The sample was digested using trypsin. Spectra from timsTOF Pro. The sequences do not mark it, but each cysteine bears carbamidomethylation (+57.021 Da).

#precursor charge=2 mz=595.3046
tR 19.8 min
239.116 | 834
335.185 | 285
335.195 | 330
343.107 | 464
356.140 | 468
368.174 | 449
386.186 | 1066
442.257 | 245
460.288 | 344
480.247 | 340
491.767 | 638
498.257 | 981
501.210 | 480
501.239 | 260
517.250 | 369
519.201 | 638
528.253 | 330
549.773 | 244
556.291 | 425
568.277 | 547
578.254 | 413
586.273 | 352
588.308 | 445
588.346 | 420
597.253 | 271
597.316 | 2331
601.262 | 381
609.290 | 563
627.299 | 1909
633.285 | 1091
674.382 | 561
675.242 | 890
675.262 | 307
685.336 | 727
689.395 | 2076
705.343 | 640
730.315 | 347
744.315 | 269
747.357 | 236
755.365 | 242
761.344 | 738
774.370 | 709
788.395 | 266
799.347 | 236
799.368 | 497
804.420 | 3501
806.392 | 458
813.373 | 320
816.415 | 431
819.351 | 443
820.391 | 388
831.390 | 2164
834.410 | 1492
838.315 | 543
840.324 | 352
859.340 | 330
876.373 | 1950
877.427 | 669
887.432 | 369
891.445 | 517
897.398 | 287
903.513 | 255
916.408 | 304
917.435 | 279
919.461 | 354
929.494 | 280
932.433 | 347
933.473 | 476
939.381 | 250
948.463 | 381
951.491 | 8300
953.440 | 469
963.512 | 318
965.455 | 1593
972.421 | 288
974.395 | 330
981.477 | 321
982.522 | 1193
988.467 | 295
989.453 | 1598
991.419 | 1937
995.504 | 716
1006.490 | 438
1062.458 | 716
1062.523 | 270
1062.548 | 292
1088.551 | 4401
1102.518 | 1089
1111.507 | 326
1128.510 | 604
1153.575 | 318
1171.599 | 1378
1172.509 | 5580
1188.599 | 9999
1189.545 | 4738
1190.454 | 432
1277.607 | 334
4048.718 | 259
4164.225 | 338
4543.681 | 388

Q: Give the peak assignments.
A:
  460.288 y4
  588.346 y5 +Q
  689.395 y6 +T
  804.420 y7 +D
  951.491 y8 +F
  1088.551 y9 +H
  239.116 b2 +TH
  386.186 b3 +F
  501.210 b4 +D
  730.315 b6 +TQ
  916.408 b8 +SV
  933.473 y8-H2O
  368.174 b3-H2O
  799.347 b7-H2O

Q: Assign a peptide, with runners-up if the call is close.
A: THFDTQSVVR
Chance of being right: 99%

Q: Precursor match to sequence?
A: Calculated m/z: 595.3016; error: +5.0 ppm.

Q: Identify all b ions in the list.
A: b2, b3, b4, b6 and b8.

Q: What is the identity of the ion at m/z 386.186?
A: That peak, m/z 386.186, is b3: the first 3 residues (THF), charge 1+.